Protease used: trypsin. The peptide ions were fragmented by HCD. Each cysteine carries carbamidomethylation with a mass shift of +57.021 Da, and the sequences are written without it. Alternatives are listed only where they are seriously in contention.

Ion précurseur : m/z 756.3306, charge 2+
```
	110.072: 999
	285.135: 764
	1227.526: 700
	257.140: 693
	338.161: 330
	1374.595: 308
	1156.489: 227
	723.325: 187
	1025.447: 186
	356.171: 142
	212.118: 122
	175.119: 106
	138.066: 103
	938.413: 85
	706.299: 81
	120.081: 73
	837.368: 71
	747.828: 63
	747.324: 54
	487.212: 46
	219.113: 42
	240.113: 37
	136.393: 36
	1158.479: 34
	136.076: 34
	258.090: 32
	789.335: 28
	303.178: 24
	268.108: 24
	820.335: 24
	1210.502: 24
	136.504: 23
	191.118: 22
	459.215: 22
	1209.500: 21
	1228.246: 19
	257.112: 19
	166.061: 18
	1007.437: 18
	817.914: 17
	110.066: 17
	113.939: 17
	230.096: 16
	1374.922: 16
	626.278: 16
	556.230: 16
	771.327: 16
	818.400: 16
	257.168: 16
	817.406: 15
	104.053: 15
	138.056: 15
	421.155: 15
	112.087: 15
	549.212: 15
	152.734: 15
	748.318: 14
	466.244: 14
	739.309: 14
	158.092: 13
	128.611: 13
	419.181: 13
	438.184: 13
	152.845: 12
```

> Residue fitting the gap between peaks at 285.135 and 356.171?
Delta = 71.036; match: alanine (A) (residue mass 71.037).

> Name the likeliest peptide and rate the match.
1. HFAMSTNPCYQR (prob. 0.99)

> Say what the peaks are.
Imm-H (110.072), b2 (285.135), y10 (1227.526), a2 (257.140), b3-18 (338.161), y11 (1374.595), y9 (1156.489), y5 (723.325), y8 (1025.447), b3 (356.171), y1 (175.119), y7 (938.413), y5-17 (706.299), Imm-F (120.081), y6 (837.368), precursor-18^2 isotope (747.828), precursor-18^2 (747.324), b4 (487.212), int(FA) (219.113), Imm-Y (136.076), int(PC) (258.090), b7 (789.335), y2 (303.178), y6-17 (820.335), y10-17 (1210.502), int(FA-28) (191.118), a4 (459.215), y8-18 (1007.437), int(PC-28) (230.096), y4 (626.278), b5-18 (556.230), b7-18 (771.327), Imm-M (104.053), int(PCY) (421.155), Imm-R-17 (112.087), int(PCYQ) (549.212), y3 (466.244), y1-17 (158.092)

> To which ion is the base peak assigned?
The peak at m/z 110.072 is Imm-H: the immonium ion of histidine.

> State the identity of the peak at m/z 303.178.
That's y2 at m/z 303.178, in other words the last 2 residues (QR), charge 1+.